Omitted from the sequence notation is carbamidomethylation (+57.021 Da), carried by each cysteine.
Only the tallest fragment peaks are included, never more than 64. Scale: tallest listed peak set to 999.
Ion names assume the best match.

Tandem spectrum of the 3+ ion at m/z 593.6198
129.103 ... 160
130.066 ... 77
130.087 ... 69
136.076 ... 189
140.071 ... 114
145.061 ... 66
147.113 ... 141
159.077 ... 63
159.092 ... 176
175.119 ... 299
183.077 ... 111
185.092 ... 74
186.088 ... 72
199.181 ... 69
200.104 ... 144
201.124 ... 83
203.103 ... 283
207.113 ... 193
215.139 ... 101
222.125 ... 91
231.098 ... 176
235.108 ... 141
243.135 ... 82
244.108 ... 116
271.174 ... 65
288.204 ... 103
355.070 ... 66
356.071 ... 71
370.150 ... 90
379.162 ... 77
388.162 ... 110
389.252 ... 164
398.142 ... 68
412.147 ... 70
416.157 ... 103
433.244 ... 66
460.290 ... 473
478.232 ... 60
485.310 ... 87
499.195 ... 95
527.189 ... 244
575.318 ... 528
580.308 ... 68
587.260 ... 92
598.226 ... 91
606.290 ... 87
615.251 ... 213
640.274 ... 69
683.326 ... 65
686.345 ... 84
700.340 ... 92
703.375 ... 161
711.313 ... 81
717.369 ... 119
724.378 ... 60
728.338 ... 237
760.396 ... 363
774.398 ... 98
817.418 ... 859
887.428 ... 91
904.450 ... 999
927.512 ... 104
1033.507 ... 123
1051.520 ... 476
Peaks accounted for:
175.119	y1
288.204	y2
389.252	y3
460.290	y4
575.318	y5
703.375	y6
760.396	y7
817.418	y8
904.450	y9
1051.520	y10
200.104	b2
615.251	b6
728.338	b7
271.174	y2-NH3
686.345	y6-NH3
887.428	y9-NH3
1033.507	y10-H2O
183.077	b2-NH3
412.147	b5-NH3
598.226	b6-NH3
711.313	b7-NH3
587.260	a6
700.340	a7
145.061	int SG
186.088	int QG
207.113	int FS-CO
215.139	int TI
235.108	int FS
244.108	int GW
416.157	int GDGW
159.092	W immonium
Suggested sequence: AQGDGWIFSGGQDATIR
Conf.: 0.99
Chemical formula: C77H115N23O26
Calculated monoisotopic mass: 1777.8384 Da
Mass error: -0.4 ppm
Matched intensity: 67%
Backbone bonds with an ion: 12 of 16
From protein: PRO11 (pro11, A0A8S8ZGG8)
Residues: 509-525
Protein's organism: Sordaria macrospora
Observed mass: 1777.838 Da

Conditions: Sample: Sordaria macrospora. Sample details: material: mycelium; medium: Sordaria Westergaard's medium with 50 nM biotin and 40 mg/L arginine; time: 4 days growth; treatment: biotin boost 10 µM, 30 min; extract: biotin affinity purification (Strep-Tactin). The digest was prepared with trypsin. Instrument for these spectra: Q Exactive HF. Note that fragments of known charge are reported as if singly charged.